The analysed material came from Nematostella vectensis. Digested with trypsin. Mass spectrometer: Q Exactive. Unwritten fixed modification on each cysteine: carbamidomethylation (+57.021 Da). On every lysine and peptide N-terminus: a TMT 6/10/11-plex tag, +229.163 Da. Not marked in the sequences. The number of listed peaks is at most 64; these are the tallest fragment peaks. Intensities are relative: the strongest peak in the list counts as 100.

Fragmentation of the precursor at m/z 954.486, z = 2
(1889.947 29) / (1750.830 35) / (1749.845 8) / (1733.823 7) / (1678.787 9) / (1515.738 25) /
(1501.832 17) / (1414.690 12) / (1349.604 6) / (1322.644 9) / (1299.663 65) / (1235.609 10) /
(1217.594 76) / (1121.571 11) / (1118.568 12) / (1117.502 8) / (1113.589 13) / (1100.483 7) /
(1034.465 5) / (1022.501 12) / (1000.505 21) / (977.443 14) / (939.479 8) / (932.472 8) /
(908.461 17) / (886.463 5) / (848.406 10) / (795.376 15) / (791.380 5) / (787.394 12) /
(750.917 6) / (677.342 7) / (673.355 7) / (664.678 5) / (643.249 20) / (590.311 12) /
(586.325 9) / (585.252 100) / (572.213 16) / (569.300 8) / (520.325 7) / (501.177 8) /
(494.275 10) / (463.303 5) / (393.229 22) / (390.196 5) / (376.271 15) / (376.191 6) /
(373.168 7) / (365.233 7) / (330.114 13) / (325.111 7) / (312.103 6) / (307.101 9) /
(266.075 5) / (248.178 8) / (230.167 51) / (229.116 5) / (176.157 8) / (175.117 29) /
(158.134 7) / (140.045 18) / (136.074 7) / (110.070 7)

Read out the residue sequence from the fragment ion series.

Charge 2+ and m/z 954.486 put the neutral mass of the precursor at 1906.957 Da.

The y series is read from the C-terminus and starts from water plus a proton (19.018):
y1 175.117: +156.099 = R
y3 376.191: +201.074 = possibly N + S (order not shown)
y5 586.325: +210.134 = possibly L/I + P (order not shown)
y6 673.355: +87.030 = S
y7 787.394: +114.039 = N
y8 886.463: +99.069 = V
y9 1000.505: +114.042 = N
y10 1113.589: +113.084 = L/I
y11 1299.663: +186.074 = W
y12 1414.690: +115.027 = D
y13 1515.738: +101.048 = T
Last y ion to whole peptide (MH+): 392.23 = Y with the terminal +229.16

Stepping through the b ions from the N-terminus, beginning from a proton (1.007):
b1 393.229: +392.222 = Y with the terminal +229.16
b2 494.275: +101.046 = T
b4 795.376: +301.101 = possibly D + W (order not shown)
b5 908.461: +113.085 = L/I
b6 1022.501: +114.040 = N
b7 1121.571: +99.070 = V
b8 1235.609: +114.038 = N
b9 1322.644: +87.035 = S

So far the sequence reads YTDWLNVNS[210.134][201.074]R, with masses in place of the unread parts. Read L as L or I.

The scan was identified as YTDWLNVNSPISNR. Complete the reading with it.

210.134: PI, 210.137 by calculation
201.074: SN, 201.075 by calculation
Calculated mass 1906.974 Da; observed 1906.957 Da.

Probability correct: 0.99
What each peak is:
b8-H2O+	1217.594
y11+	1299.663
cleaved tag	230.167
y1+	175.117
y13+	1515.738
b1+	393.229
y9+	1000.505
b5+	908.461
b4+	795.376
y10+	1113.589
y7+	787.394
y12+	1414.690
b6+	1022.501
b7+	1121.571
b8+	1235.609
b2+	494.275
b9+	1322.644
y5+	586.325
y5-NH3+	569.300
y6+	673.355
a1+	365.233
immonium Y	136.074
y3+	376.191
y8+	886.463